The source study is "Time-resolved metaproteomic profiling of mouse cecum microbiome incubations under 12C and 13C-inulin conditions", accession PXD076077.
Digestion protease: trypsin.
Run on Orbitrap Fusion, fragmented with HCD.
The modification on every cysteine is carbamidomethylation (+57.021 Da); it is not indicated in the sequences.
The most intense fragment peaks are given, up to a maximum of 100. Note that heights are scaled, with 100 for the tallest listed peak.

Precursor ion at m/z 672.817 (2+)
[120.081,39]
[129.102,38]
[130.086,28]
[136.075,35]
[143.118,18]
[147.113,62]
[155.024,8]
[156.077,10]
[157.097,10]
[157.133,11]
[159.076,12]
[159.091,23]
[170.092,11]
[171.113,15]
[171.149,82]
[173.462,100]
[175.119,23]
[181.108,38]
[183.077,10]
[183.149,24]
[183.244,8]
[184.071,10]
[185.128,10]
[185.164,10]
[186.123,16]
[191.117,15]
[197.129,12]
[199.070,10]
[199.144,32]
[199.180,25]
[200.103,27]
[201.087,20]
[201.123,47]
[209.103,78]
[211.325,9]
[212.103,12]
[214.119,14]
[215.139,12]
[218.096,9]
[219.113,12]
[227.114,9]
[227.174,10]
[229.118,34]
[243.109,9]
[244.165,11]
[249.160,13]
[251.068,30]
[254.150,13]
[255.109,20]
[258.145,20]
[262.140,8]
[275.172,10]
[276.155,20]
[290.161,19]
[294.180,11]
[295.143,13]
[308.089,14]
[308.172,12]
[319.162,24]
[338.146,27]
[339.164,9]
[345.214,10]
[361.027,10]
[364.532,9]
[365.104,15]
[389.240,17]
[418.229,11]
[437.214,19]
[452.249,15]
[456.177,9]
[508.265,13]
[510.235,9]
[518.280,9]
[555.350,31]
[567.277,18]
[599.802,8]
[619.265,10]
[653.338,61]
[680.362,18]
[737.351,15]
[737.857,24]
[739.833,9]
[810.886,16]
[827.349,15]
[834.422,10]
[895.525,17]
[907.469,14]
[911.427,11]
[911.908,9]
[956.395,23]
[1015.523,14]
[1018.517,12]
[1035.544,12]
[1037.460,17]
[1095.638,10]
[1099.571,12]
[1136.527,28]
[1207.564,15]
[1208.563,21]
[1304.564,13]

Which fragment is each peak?
147.113: y1 +K, 276.155: y2 +E, 389.240: y3 +I, 518.280: y4 +E, 1037.460: y8, 1136.527: y9 +V, 1207.564: y10 +A, 209.103: b2 +HA, 308.172: b3 +V, 510.235: b5 +SD, 827.349: b7 +WM, 956.395: b8 +E, 129.102: y1-H2O, 130.086: y1-NH3, 258.145: y2-H2O, 290.161: b3-H2O, 181.108: a2, 159.091: imm(W), 1208.563: y10 isotope

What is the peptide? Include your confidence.
1) HAVSDWMEIEK (0.99)